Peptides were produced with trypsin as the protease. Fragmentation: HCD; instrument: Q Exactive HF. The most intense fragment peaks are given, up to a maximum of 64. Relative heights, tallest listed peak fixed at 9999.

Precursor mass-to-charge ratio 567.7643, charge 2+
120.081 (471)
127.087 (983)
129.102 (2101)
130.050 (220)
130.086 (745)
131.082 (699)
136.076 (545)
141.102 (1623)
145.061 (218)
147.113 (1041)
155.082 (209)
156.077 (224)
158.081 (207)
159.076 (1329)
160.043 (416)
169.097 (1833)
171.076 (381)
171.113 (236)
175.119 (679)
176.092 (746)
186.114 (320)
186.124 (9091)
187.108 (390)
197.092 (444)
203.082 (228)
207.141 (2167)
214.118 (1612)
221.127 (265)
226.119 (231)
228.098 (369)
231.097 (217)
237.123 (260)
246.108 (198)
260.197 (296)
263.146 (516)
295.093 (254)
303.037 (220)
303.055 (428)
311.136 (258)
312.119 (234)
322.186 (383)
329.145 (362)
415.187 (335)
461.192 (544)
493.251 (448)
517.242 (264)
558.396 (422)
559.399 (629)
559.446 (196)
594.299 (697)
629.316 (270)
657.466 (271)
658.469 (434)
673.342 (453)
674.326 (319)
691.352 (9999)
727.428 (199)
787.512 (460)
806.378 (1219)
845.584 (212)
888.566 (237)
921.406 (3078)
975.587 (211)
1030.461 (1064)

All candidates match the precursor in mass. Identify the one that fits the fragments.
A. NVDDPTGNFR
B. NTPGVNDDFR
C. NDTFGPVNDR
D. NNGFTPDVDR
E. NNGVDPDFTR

A; NVDDPTGNFR. Number of matched b and y ions: 9 for A, 2 for B, 1 for C, 1 for D and 1 for E.

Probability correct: 99%
Fragment matches:
- 691.352: y6
- 186.124: a2
- 921.406: y8
- 214.118: b2
- 159.076: int(TG)
- 806.378: y7
- 131.082: int(TG-CO)
- 594.299: y5
- 175.119: y1
- 120.081: imm F
- 673.342: y6-H2O
- 493.251: y4
- 197.092: b2-NH3
- 322.186: y2
- 329.145: b3
- 674.326: y6-NH3
- 517.242: int(PTGNF)
- 311.136: b3-H2O
- 312.119: b3-NH3